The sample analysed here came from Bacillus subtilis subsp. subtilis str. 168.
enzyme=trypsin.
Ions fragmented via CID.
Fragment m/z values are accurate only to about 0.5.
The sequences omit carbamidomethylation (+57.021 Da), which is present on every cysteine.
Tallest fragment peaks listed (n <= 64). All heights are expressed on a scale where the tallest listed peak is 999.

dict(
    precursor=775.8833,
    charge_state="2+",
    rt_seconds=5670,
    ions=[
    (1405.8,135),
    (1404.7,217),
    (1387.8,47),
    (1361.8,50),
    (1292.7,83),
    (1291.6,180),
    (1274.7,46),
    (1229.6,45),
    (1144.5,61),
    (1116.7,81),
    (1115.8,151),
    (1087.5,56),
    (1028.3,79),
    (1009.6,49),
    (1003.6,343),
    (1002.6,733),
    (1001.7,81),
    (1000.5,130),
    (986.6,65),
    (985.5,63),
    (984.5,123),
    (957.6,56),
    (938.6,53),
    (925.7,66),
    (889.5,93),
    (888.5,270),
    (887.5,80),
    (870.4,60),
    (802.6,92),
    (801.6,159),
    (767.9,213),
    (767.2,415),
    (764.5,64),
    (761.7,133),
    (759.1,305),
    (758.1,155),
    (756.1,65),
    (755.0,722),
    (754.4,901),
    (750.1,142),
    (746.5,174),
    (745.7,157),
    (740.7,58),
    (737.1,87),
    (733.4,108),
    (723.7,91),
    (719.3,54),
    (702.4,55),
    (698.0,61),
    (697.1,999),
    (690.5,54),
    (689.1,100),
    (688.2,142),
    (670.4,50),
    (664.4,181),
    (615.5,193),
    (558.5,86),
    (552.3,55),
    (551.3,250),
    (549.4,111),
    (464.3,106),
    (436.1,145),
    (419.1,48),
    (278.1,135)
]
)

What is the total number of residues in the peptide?
Peptide length = 13 residues.

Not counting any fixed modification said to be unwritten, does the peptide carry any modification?
Yes, record carbamylation on the N-terminus.

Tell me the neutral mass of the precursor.
It is 1549.752 Da, since (m/z − 1.00728) × 2 gives that value.

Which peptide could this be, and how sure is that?
[+43.0058]-DYNINSHLSGFIK [85%]

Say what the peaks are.
697.1,y12^2
1002.6,y9
767.2,p-H2O^2
1003.6,y9 iso1
888.5,y8
551.3,y5
1404.7,b12
615.5,y11^2
664.4,y6
1291.6,b11
801.6,y7
1115.8,y10
436.1,b3 or y8-H2O^2
1405.8,b12 iso1
1000.5,b8
984.5,y9-H2O
549.4,b4
733.4,b6-NH3
464.3,y4
889.5,y8 iso1
802.6,y7 iso1
558.5,y10^2
1292.7,b11 iso1
1116.7,y10 iso1
887.5,b7
1144.5,b10
870.4,b7-NH3
1087.5,b9
552.3,y5 iso1
419.1,b3-NH3
1387.8,b12-NH3
1274.7,b11-NH3
1229.6,y11

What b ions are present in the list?
b4, b7, b8, b9, b10, b11 and b12.

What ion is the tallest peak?
At m/z 697.1 the ion is y12^2, which denotes the last 12 residues (YNINSHLSGFIK), charge 2+.

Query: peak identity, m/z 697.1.
The ion observed at m/z 697.1 is y12^2. It represents the last 12 residues (YNINSHLSGFIK), charge 2+.

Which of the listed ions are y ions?
y4, y5, y6, y7, y8, y9, y10, y11 and y12.